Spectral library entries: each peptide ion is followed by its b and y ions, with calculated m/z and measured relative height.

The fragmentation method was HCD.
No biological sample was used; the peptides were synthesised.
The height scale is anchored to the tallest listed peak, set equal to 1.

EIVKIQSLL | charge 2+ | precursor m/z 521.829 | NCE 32
-----
132.10 1.000 "y1"
243.13 0.362 "b2"
245.19 0.296 "y2"
332.22 0.046 "y3"
342.20 0.068 "b3"
460.28 0.075 "y4"
470.30 0.060 "b4"
583.38 0.172 "b5"
701.46 0.299 "y6"
711.44 0.089 "b6"
798.47 0.601 "b7"
800.52 0.544 "y7"
911.56 0.115 "b8"
-----

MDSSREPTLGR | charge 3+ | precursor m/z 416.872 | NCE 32
-----
175.12 0.365 "y1"
232.14 0.055 "y2"
247.07 0.073 "b2"
272.17 0.031 "y5 2+"
345.22 0.040 "y3"
414.74 0.051 "y7 2+"
446.27 0.054 "y4"
458.25 0.094 "y8 2+"
501.77 0.906 "y9 2+"
543.32 0.271 "y5"
559.28 1.000 "y10 2+"
672.37 0.104 "y6"
-----

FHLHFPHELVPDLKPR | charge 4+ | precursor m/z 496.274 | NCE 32
-----
175.12 0.142 "y1"
200.64 0.054 "y3 2+"
257.18 0.813 "y4 2+"
272.17 1.000 "y2"
285.13 0.559 "b2"
341.68 0.026 "b5 2+"
363.22 0.489 "y6 2+"
398.22 0.221 "b3"
400.27 0.221 "y3"
401.90 0.023 "y10 3+"
412.75 0.037 "y7 2+"
434.25 0.075 "y11 3+"
458.73 0.113 "b7 2+"
469.30 0.028 "y8 2+"
513.35 0.180 "y4"
523.25 0.526 "b8 2+"
528.96 0.035 "y13 3+"
533.82 0.027 "y9 2+"
535.28 0.109 "b4"
566.65 0.048 "y14 3+"
579.80 0.563 "b9 2+"
602.35 0.117 "y10 2+"
612.34 0.035 "y15 3+"
628.38 0.104 "y5"
629.33 0.237 "b10 2+"
650.87 0.097 "y11 2+"
677.86 0.035 "b11 2+"
682.35 0.094 "b5"
724.41 0.043 "y12 2+"
725.43 0.498 "y6"
735.37 0.094 "b12 2+"
792.94 0.021 "y13 2+"
824.50 0.036 "y7"
904.49 0.028 "b15 2+"
1066.63 0.023 "y9"
-----